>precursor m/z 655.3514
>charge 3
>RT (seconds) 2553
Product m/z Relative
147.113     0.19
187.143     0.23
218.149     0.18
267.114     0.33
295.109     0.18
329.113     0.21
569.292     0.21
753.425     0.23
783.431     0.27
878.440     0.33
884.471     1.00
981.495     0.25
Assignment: ERPLSIGNNVTTLSYTAK 0.90
Formula: C85H142N24O29; Mass error: -2.6 ppm; Intensity explained: 65%; Source protein: Serine/threonine-protein kinase PKH3 (PKH3, Q03306); Residues: 692-709; Measured neutral mass: 1963.032 Da; Order not fixed by the main ion series: E1-G7, T12-L13, S14-T16
Peak annotations:
- y1, 147.11
- y2, 218.15
- y5, 569.29
- y7, 783.43
- y8, 884.47
- b7, 753.43
- b9, 981.50

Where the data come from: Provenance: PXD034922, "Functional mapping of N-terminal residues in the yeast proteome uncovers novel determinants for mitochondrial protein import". Material from Saccharomyces cerevisiae was analysed. The sample: strain: BY4741; material: cells; genotype: ARD1-protein A tagged; treatment: bait Ard1p (NatA); extract: IgG affinity purification of translating ribosomes (sel-TRAP). Protease: trypsin. Acquired on Q Exactive with HCD.